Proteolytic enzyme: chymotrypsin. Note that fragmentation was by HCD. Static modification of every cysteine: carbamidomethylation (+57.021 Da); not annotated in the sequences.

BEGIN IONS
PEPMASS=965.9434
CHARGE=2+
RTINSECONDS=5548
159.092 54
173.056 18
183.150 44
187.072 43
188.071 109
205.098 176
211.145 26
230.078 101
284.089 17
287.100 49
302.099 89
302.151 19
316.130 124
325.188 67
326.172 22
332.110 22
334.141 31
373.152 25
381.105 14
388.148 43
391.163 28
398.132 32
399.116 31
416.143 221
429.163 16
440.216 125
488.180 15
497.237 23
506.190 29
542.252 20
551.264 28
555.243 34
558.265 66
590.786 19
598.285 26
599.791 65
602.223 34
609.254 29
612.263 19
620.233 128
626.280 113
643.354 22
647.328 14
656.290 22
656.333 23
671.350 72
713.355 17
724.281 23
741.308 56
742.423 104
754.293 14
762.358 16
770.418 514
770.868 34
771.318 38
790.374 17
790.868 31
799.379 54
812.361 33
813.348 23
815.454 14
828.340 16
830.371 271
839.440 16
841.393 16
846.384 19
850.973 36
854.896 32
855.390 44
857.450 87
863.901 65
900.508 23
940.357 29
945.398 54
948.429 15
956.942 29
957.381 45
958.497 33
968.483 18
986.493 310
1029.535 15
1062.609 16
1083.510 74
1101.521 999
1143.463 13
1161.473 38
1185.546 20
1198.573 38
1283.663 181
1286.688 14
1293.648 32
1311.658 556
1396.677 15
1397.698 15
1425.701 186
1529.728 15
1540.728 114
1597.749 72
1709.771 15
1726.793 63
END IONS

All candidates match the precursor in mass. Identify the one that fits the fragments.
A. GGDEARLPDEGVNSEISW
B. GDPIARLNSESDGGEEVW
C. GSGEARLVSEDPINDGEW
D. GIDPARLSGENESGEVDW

Choice C (GSGEARLVSEDPINDGEW). Per candidate, the matched b and y ions number 4 for A, 4 for B, 28 for C and 3 for D.

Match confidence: firm
Fragment annotation: b11 (1101.521) | b13 (1311.658) | b8 (770.418) | b10 (986.493) | y7 (830.371) | int NDGE (416.143) | b14 (1425.701) | a13 (1283.663) | y1 (205.098) | y5 (620.233) | int DPIN (440.216) | y2-H2O (316.130) | b15 (1540.728) | int PINDGE (626.280) | a8 (742.423) | int ND (230.078) | int DGE (302.099) | b9 (857.450) | b11-H2O (1083.510) | b7 (671.350) | b16 (1597.749) | int PIN (325.188) | b6 (558.265) | b12^2+ (599.791) | b17^2+ (863.901) | b17 (1726.793) | y8 (945.398) | b16^2+ (799.379) | immonium W (159.092) | int NDG (287.100) | int PI-CO (183.150) | b17-NH3^2+ (855.390) | int GE (187.072) | y10 (1161.473) | b12 (1198.573) | y5-H2O (602.223) | b15^2+ (770.868) | a10 (958.497) | y7-H2O (812.361) | b13-H2O (1293.648) | b17-H2O^2+ (854.896) | b16-NH3^2+ (790.868) | y2 (334.141) | prec-H2O^2+ (956.942) | y4 (506.190) | y3 (391.163) | b11^2+ (551.264) | int PI (211.145) | y3-H2O (373.152) | y7-NH3 (813.348) | b13^2+ (656.333) | int PINDG (497.237) | a7 (643.354) | int SED (332.110) | int DPI (326.172) | b12-H2O^2+ (590.786) | int DG (173.056) | b10-H2O (968.483) | b16-H2O^2+ (790.374) | int DGE-H2O (284.089) | b14^2+ (713.355) | b15-NH3^2+ (762.358) | b9-H2O (839.440) | int SEDP (429.163) | a14 (1397.698) | y4-H2O (488.180) | y13 (1529.728) | b17-NH3 (1709.771) | b13-H2O^2+ (647.328) | y10-H2O (1143.463)